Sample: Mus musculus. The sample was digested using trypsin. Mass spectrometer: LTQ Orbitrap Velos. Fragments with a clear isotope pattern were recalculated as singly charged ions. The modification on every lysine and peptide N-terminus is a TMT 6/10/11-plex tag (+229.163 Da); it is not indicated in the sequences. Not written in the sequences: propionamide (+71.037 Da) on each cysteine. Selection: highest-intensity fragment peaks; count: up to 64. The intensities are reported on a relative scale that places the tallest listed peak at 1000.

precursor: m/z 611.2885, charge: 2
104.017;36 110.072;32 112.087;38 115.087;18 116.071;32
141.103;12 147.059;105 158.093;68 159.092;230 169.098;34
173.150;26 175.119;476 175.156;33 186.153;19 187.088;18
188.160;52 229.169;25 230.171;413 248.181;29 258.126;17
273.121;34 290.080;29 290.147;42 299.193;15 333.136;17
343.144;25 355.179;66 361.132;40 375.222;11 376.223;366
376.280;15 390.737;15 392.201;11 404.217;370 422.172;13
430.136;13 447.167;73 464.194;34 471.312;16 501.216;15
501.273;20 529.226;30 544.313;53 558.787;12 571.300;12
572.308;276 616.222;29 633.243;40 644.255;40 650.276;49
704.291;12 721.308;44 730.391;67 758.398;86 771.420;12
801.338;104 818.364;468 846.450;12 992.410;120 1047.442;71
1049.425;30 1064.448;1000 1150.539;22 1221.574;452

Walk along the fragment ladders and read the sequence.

A precursor at m/z 611.2885 with charge 2+ means a neutral mass of 1220.562 Da.

y series, C-terminal residue first, counted from water plus a proton (19.018):
y1 175.119: +156.101 = R
y2 290.147: +115.028 = D
y3 464.194: +174.047 = C(+71.04)
y4 650.276: +186.082 = W
y5 721.308: +71.032 = A
y6 818.364: +97.056 = P
Delta mass, final y ion to intact peptide (MH+): 403.21 = C(+71.04) with the terminal +229.16

The b series is read from the N-terminus and starts from a proton (1.007):
b1 404.217: +403.210 = C(+71.04) with the terminal +229.16
b2 501.273: +97.056 = P
b3 572.308: +71.035 = A

Peptide: CPAWCDR | calculated mass: 1220.563 Da.

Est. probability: 99%
Fragment assignments: 175.119: y1 | 818.364: y6 | 1221.574: precursor | 230.171: cleaved tag | 404.217: b1 | 376.223: a1 | 572.308: b3 | 159.092: Imm-W | 801.338: y6-17 | 447.167: y3-17 | 158.093: y1-17 | 355.179: PAW internal | 544.313: a3 | 650.276: y4 | 721.308: y5 | 290.147: y2 | 633.243: y4-17 | 644.255: PAWCD internal | 361.132: WC internal | 112.087: Imm-R-17 | 273.121: y2-17 | 169.098: PA internal | 464.194: y3 | 529.226: PAWC internal | 290.080: CD internal | 501.273: b2 | 258.126: AW internal | 141.103: PA-28 internal | 704.291: y5-17